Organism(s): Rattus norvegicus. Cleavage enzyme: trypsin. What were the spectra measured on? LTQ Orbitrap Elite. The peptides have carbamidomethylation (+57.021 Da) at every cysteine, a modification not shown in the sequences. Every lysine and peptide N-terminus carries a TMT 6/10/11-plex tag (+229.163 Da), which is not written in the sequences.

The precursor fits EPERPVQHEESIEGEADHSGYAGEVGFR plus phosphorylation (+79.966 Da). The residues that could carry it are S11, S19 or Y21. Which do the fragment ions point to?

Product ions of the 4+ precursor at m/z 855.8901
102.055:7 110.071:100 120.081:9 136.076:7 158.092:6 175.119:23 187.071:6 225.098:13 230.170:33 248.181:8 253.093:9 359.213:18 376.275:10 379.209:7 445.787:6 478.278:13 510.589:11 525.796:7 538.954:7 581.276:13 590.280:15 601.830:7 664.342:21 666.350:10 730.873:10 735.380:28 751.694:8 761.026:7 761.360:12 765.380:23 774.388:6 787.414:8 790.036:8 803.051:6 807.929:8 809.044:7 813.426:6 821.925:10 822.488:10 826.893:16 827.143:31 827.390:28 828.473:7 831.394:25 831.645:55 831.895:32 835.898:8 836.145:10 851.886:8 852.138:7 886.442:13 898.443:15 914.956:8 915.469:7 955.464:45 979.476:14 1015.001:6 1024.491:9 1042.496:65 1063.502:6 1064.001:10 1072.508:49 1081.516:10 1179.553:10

The modification resides on S11; written in full, EPERPVQHEES[+79.9663]IEGEADHSGYAGEVGFR. ion(s): y11²⁺ at 590.280, y10 at 1042.496 and y11 at 1179.553 | fits: S11 | does not fit: S19. Fits S11, not Y21: y11²⁺ at 590.280, y9 at 955.464 and y10 at 1042.496.

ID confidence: 99%
What each peak is: 102.055 -> E immonium; 110.071 -> H immonium; 120.081 -> F immonium; 136.076 -> Y immonium; 158.092 -> y1-NH3; 175.119 -> y1; 187.071 -> int(EG); 225.098 -> int(HS); 230.170 -> cleaved tag; 253.093 -> int(DH); 359.213 -> b1; 379.209 -> y3; 478.278 -> y4; 581.276 -> y11-H2O²⁺; 590.280 -> y11²⁺; 601.830 -> b8²⁺; 664.342 -> y6; 666.350 -> b9²⁺; 730.873 -> b10²⁺; 735.380 -> y7; 765.380 -> b11-H3PO4²⁺; 821.925 -> b12-H3PO4²⁺; 831.394 -> parent-H3PO4⁴⁺; 831.645 -> parent-H3PO4⁴⁺ 13C; 831.895 -> parent-H3PO4⁴⁺ 13C2; 886.442 -> b13-H3PO4²⁺; 898.443 -> y8; 914.956 -> b14-H3PO4²⁺; 955.464 -> y9; 979.476 -> b15-H3PO4²⁺; 1015.001 -> b16-H3PO4²⁺; 1024.491 -> y10-H2O; 1042.496 -> y10; 1072.508 -> b17-H3PO4²⁺; 1179.553 -> y11